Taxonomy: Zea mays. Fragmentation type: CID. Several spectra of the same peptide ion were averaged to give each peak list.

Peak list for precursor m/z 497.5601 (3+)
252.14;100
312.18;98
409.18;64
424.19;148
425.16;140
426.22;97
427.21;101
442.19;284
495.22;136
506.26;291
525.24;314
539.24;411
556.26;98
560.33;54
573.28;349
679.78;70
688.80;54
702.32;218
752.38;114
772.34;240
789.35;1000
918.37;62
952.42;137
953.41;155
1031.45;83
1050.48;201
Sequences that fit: {"PQDTPYSEFNHR": "99%"}
Modified residues: none; Formula: C65H91N19O22; Protein: Sucrose synthase 1 (SH-1, P04712); Protein positions: 216-227; Order not fixed by the main ion series: P1-T4, H11-R12
Ion assignments:
- 789.35: b7
- 539.24: b5
- 573.28: y4
- 525.24: y8 2+
- 442.19: b4
- 702.32: b6
- 953.41: y7 isotope
- 424.19: b4-H2O
- 425.16: b4-NH3
- 952.42: y7
- 312.18: y2
- 556.26: y4-NH3
- 426.22: y3
- 1031.45: y8-H2O
- 409.18: y3-NH3
- 918.37: b8
- 688.80: y11-NH3 2+